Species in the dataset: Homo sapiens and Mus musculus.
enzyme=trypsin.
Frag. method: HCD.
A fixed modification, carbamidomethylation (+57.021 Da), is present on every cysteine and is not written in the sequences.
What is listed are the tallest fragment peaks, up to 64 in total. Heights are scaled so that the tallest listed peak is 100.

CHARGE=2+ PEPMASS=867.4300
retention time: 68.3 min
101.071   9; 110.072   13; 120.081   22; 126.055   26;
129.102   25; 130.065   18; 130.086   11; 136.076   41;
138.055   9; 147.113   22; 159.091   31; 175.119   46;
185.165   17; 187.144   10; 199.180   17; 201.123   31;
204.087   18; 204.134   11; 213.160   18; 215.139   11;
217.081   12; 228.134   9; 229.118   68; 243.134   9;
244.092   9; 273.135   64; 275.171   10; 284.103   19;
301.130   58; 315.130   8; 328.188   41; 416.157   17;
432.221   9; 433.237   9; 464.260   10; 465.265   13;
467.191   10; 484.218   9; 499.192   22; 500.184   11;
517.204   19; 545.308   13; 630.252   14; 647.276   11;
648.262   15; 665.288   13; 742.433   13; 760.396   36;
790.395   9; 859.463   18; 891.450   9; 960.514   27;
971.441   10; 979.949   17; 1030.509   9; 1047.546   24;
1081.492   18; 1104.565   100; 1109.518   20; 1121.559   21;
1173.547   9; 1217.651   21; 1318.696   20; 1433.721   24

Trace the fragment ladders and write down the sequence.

Precursor at m/z 867.4300 and 2+, hence neutral mass 1732.845 Da.

For the y series, read from the C-terminus and start from water plus a proton (19.018):
y1 175.119: +156.101 = R
y3 432.221: +257.102 = maybe A + W, or C(+57.02) + P, or E + Q; order not shown
y4 545.308: +113.087 = L/I
y6 760.396: +215.088 = maybe N + T, or Q + S; order not shown
y7 859.463: +99.067 = V
y8 960.514: +101.051 = T
y9 1047.546: +87.032 = S
y10 1104.565: +57.019 = G
y11 1217.651: +113.086 = L/I
y12 1318.696: +101.045 = T
y13 1433.721: +115.025 = D
Final y -> MH+: 300.13 = maybe H + Y, or N + W; order not shown

b ladder from the N-terminus, baseline proton = 1.007:
b2 301.130: +300.123 = maybe H + Y, or N + W; order not shown
b3 416.157: +115.027 = D
b4 517.204: +101.047 = T

So far the sequence reads [300.123]DTLGSTV[215.088]L[257.102]R, with masses in place of the unread parts. I and L are not distinguished.

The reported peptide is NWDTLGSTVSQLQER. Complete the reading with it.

Gap 300.123 -> NW (300.122)
Gap 215.088 -> SQ (215.091)
Gap 257.102 -> QE (257.101)
Calculated mass 1732.838 Da; observed 1732.845 Da.

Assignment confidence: 0.99
Marked peaks:
imm. Q 101.071
imm. W 159.091
y_1 175.119
int(TL-CO) 187.144
int(TV) 201.123
int(TL) 215.139
int(DT) 217.081
a_2 273.135
b_2-NH3 284.103
b_2 301.130
b_3 416.157
y_3 432.221
b_4-H2O 499.192
b_4-NH3 500.184
b_4 517.204
y_4 545.308
y_6 760.396
y_7 859.463
y_8 960.514
y_9-NH3 1030.509
y_9 1047.546
y_10 1104.565
y_11 1217.651
y_12 1318.696
y_13 1433.721